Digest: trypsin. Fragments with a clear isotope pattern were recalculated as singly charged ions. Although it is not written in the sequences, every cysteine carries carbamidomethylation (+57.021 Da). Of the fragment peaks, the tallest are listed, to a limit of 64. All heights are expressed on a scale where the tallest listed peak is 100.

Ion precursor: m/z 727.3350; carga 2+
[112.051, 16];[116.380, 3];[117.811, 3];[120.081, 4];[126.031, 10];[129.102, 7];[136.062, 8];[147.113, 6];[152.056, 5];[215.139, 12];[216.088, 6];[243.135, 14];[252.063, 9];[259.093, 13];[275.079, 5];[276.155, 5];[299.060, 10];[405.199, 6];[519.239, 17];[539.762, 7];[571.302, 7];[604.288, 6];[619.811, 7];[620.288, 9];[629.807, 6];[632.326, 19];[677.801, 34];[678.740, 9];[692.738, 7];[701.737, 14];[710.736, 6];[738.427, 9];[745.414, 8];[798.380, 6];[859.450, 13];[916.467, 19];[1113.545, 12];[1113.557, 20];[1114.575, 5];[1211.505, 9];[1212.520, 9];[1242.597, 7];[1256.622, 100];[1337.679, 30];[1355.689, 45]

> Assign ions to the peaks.
129.10 -> y1-H2O; 147.11 -> y1; 215.14 -> a2; 243.14 -> b2; 276.16 -> y2; 405.20 -> y3; 519.24 -> y4; 632.33 -> y5; 745.41 -> y6; 859.45 -> y7; 916.47 -> y8; 1113.56 -> y10-H3PO4; 1242.60 -> y11-H3PO4

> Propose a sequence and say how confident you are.
IES[Phospho]QGNLLNEEK, 99%

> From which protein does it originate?
Solute carrier family 13 member 5 (A0A913YB94), residues 217 to 228.

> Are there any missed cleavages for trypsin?
Count: 0.

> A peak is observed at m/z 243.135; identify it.
The peak at m/z 243.135 comes from b2, that is, the first 2 residues (IE), charge 1+.